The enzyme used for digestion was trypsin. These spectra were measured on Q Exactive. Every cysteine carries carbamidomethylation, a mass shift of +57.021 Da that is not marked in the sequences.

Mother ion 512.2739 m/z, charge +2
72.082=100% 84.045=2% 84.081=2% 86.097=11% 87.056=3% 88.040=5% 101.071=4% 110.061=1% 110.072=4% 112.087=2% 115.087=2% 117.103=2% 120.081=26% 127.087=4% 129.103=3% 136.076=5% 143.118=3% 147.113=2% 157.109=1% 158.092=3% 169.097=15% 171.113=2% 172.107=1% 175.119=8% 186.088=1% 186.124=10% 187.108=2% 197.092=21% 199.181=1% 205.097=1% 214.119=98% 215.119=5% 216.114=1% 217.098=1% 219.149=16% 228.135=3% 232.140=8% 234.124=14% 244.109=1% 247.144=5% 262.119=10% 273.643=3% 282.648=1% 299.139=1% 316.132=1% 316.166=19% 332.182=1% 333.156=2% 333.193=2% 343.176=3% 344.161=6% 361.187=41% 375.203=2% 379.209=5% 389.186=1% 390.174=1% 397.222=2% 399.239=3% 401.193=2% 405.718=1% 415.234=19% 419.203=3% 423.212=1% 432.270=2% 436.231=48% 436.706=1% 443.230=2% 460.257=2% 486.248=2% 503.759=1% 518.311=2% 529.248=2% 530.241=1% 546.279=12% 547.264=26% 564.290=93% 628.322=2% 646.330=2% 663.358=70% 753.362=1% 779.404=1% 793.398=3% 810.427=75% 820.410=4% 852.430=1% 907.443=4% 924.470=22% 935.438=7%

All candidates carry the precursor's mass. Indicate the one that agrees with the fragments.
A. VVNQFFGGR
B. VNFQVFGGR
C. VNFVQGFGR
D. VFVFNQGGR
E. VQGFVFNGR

Answer: C
Matched b and y ions per candidate: 4 for A, 10 for B, 14 for C, 4 for D and 4 for E.

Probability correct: 0.99
Annotation: 72.082 (immonium V), 84.045 (immonium Q-NH3), 87.056 (immonium N), 101.071 (immonium Q), 112.087 (immonium R-NH3), 120.081 (immonium F), 157.109 (y1-H2O), 158.092 (y1-NH3), 175.119 (y1), 186.088 (QG internal), 186.124 (a2), 197.092 (b2-NH3), 205.097 (GF internal), 214.119 (b2), 219.149 (FV-CO internal), 228.135 (VQ internal), 232.140 (y2), 234.124 (NF-CO internal), 247.144 (FV internal), 262.119 (NF internal), 282.648 (y5++), 332.182 (y6++), 333.156 (QGF internal), 333.193 (a3), 343.176 (b3-H2O), 344.161 (b3-NH3), 361.187 (b3), 375.203 (FVQ internal), 379.209 (y3), 405.718 (y7++), 419.203 (y4-NH3), 436.231 (y4), 443.230 (b4-NH3), 460.257 (b4), 503.759 (precursor-NH3++), 547.264 (y5-NH3), 564.290 (y5), 646.330 (y6-NH3), 663.358 (y6), 793.398 (y7-NH3), 810.427 (y7), 907.443 (y8-NH3), 924.470 (y8)